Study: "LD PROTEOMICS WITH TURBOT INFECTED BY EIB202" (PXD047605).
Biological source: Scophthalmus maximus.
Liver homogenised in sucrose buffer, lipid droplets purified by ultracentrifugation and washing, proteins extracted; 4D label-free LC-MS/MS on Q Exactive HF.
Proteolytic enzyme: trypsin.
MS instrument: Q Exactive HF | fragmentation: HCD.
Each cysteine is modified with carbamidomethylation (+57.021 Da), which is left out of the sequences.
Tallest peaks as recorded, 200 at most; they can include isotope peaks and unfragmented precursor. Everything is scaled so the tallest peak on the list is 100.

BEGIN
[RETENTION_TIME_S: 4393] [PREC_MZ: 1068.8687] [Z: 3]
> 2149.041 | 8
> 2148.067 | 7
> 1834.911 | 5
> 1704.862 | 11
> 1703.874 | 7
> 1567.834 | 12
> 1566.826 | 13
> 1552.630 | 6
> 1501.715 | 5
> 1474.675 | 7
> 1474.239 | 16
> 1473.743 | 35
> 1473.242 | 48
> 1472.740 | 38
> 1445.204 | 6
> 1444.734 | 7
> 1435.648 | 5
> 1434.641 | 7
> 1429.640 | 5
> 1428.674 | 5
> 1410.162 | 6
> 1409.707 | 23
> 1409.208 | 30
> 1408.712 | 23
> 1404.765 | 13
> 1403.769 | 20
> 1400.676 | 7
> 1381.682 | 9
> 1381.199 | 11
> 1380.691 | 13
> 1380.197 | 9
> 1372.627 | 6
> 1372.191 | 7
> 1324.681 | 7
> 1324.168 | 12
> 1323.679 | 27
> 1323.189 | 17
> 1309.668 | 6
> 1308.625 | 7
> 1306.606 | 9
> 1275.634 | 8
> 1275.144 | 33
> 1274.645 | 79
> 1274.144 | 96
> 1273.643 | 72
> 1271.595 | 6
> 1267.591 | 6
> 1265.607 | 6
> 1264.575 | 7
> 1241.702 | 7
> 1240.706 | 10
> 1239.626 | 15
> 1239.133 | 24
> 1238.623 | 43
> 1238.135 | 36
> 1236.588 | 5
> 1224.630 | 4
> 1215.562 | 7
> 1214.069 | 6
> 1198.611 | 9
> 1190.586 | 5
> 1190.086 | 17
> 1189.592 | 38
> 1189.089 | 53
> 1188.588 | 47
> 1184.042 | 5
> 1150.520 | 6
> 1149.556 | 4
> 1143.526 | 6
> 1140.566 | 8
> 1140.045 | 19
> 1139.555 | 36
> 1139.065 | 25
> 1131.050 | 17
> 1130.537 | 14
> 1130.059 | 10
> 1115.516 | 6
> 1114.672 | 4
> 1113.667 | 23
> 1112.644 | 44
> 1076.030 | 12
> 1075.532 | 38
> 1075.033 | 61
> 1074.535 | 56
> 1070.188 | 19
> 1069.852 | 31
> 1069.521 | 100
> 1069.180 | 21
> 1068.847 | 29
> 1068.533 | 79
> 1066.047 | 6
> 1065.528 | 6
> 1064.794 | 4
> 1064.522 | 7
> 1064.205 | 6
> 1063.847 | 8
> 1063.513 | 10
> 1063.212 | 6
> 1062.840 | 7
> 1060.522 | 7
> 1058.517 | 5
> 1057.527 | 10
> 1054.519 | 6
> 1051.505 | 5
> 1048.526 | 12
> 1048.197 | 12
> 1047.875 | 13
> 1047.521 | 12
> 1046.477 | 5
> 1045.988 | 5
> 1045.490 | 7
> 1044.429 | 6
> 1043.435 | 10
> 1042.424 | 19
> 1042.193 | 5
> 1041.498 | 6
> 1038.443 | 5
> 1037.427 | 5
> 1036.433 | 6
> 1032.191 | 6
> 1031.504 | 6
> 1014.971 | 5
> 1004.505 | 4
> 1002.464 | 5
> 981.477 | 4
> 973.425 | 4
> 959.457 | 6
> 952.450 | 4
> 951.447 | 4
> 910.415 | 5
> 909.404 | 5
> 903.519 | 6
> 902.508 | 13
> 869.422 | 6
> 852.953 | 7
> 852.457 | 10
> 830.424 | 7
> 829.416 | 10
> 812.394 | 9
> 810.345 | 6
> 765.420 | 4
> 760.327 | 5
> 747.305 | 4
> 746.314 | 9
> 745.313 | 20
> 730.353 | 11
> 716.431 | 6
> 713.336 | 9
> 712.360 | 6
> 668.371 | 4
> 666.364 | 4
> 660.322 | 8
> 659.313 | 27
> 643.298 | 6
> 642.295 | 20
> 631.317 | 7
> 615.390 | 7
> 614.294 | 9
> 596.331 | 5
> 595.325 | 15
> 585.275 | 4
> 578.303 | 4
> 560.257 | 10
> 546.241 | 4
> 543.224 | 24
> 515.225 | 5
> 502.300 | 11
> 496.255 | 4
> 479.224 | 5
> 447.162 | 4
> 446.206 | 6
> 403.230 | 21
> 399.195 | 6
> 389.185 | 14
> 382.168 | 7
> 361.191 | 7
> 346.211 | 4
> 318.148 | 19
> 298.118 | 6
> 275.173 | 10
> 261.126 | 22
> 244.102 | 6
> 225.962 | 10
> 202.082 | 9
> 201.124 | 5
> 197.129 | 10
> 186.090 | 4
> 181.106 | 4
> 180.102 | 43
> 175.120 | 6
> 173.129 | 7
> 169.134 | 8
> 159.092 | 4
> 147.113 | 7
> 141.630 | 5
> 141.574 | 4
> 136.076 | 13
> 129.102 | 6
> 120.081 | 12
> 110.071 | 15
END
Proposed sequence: LM(ox)GAGNVAVVEPSEMHYYQPIWTLVGAGAK 0.99
Calculated monoisotopic mass: 3203.5784 Da
Mass error: +1.8 ppm
Intensity explained: 55%
Cleavages seen: 24 of 29
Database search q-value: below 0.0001
Measured neutral mass: 3203.584 Da
Labelled peaks:
  1274.14 y23 2+ iso1
  1274.65 y23 2+ iso2
  1273.64 y23 2+
  1075.03 y19 2+ iso1
  1074.54 y19 2+
  1189.09 y21 2+ iso1
  1473.24 y28 2+ iso1
  1188.59 y21 2+
  1112.64 y11
  1189.59 y21 2+ iso2
  1075.53 y19 2+ iso2
  1472.74 y28 2+
  1238.14 y22 2+
  1473.74 y28 2+ iso2
  1275.14 y23 2+ iso3
  1409.21 y26 2+ iso1
  659.31 b7
  1139.07 y20 2+
  543.22 b6-NH3
  1408.71 y26 2+
  1409.71 y26 2+ iso2
  261.13 b2
  403.23 y5
  642.30 b7-NH3
  1403.77 y13
  318.15 b3
  1323.19 y24 2+
  1190.09 y21 2+ iso3
  1474.24 y28 2+ iso3
  595.33 b7-CH4SO
  110.07 immonium H
  1130.54 y20-NH3 2+
  389.19 b4
  1404.77 y13 iso1
  1380.69 y25 2+ iso1
  1566.83 y14
  136.08 immonium Y
  902.51 y9
  1076.03 y19 2+ iso3
  1567.83 y14 iso1
  502.30 y6
  1704.86 y15 iso1
  730.35 b8
  1381.20 y25 2+ iso2
  1130.06 y20-H2O 2+
  197.13 b2-CH4SO
  1057.53 b11
  1240.71 y12
  829.42 b9
  852.46 y15 2+
  560.26 b6
  275.17 y3
  812.39 b9-NH3
  713.34 b8-NH3
  1380.20 y25 2+
  660.32 b7 iso1
  1241.70 y12 iso1
  361.19 a4
  830.42 b9 iso1
  852.95 y15 2+ iso1
  2148.07 y19
  147.11 y1
  1703.87 y15
  615.39 y7
  716.43 y8
  903.52 y9 iso1
  129.10 y1-H2O
  1143.53 b21-NH3 2+
  446.21 b5
  643.30 b7-NH3 iso1
  201.12 y2-NH3
  1501.72 b15
  1834.91 y16
  1236.59 b22-NH3 2+
  596.33 b7-CH4SO iso1
  159.09 immonium W
  346.21 y4
  496.26 b6-CH4SO